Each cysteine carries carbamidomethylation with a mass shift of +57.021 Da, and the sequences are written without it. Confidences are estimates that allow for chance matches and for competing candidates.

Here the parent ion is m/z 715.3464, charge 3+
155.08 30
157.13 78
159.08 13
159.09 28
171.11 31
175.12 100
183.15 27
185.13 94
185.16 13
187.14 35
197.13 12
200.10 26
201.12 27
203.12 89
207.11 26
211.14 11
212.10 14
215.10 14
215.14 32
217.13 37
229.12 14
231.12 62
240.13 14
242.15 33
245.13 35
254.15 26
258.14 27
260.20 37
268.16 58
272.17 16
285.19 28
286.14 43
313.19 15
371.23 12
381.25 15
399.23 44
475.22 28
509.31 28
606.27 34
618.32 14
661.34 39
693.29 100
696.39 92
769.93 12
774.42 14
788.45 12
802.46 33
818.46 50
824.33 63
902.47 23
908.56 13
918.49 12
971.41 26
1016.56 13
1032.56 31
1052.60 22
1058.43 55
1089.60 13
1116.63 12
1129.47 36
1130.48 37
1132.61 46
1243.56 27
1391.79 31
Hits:
* MVYPGLLQLASFMSMNADR 99%
Mods: none | Formula: C94H150N24O27S3 | Mass error: -4.2 ppm | Source protein: Polyhydroxyalkanoate depolymerase, intracellular (phaZ, Q5LTW9) | Residues: 249-267 | Taxon: Ruegeria pomeroyi | Precursor neutral mass: 2143.017 Da
Identified fragments:
175.12	y(1)
203.12	a(2)
231.12	b(2)
268.16	internal PGL
313.19	internal QLA
381.25	internal PGLL
475.22	y(4)
509.31	internal PGLLQ
606.27	y(5)
661.34	b(6)
693.29	y(6)
774.42	b(7)
824.33	y(7)
902.47	b(8)
971.41	y(8)
1058.43	y(9)
1129.47	y(10)
1130.48	y(10) M+1

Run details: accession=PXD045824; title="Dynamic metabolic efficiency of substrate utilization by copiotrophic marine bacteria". Species in the dataset: Alteromonas macleodii and Ruegeria pomeroyi DSS-3. Recorded for this sample: strain: DSS-3; material: cells; medium: glucose + acetate. Proteolysis was carried out with trypsin. Analysis was carried out on Orbitrap Fusion.